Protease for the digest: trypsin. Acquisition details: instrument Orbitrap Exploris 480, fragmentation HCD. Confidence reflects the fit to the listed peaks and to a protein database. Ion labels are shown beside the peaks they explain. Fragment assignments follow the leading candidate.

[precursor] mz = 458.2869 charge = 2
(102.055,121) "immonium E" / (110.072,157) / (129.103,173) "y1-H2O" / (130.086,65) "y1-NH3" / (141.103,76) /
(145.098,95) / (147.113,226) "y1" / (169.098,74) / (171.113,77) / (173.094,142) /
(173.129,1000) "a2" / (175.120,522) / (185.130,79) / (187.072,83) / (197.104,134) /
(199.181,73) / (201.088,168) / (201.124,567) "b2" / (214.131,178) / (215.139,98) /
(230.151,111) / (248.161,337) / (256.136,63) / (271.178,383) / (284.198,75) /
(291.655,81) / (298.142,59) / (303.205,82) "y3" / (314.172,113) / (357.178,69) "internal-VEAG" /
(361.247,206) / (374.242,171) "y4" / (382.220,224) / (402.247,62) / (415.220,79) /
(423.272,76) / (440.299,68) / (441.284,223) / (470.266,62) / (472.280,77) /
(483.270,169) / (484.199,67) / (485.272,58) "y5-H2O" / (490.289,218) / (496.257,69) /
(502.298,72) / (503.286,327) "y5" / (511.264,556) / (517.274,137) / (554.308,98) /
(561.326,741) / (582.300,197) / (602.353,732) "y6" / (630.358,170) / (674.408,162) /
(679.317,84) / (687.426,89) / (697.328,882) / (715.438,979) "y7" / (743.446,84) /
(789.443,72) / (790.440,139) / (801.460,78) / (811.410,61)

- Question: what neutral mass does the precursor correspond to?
  M = (m/z − 1.00728) × 2 = 914.559 Da.

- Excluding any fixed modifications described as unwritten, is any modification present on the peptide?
  No, none.

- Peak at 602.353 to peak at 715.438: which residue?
  Gap: 113.085 | Match: leucine or isoleucine (L/I) | Residue mass: 113.084

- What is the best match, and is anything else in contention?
  SLIVEAGVK
Estimated confidence: 0.90
Next best: n/a
Further peaks fit a co-eluting peptide: GRPAEADIAELTK (3+, m/z 457.58): b2 214.13, y2 248.16, y3 361.25, b4 382.22, y4 490.29, b5 511.26, y5 561.33, b6 582.30, y6 674.41, b7 697.33, y7 789.44